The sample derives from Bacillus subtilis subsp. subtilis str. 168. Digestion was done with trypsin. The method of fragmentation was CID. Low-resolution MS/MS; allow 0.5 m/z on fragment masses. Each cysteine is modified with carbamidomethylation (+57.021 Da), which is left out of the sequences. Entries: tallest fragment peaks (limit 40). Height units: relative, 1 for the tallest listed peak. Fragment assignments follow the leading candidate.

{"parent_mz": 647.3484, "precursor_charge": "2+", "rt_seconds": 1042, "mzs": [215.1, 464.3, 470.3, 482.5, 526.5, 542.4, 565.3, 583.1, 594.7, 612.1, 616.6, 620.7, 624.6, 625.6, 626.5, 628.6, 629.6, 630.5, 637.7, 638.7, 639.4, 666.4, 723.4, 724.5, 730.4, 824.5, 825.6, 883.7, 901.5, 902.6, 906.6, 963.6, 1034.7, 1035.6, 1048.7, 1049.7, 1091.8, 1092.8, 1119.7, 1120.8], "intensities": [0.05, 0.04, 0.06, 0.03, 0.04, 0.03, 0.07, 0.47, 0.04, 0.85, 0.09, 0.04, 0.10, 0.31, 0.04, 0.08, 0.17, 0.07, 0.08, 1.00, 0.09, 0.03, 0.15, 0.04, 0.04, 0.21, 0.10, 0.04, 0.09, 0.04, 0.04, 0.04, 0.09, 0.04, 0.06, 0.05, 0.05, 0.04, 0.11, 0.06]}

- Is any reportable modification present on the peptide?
  No reportable modification.

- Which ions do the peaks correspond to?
  a2 (215.1), y4 (464.3), b4 (470.3), y10^2 (526.5), y5 (565.3), y11^2 (583.1), precursor-H2O^2 (638.7), y6 (666.4), y7 (723.4), y7 isotope (724.5), y8 (824.5), y8 isotope (825.6), b9 (901.5), b9 isotope (902.6), y9-NH3 (963.6), y10-NH3 (1034.7), y10-NH3 isotope (1035.6), b10 (1048.7), b10 isotope (1049.7), b11 (1119.7), b11 isotope (1120.8)

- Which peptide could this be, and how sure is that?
  EIARTGTTAFAR
P(correct): 99%

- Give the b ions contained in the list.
  b4, b9, b10 and b11.

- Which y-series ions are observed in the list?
  y4, y5, y6, y7, y8, y10 and y11.

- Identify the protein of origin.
  Acetolactate synthase small subunit (ilvH, P37252), residues 146 to 157.

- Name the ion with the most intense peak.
  mz=638.7; ion=precursor-H2O^2; description=the whole peptide after loss of water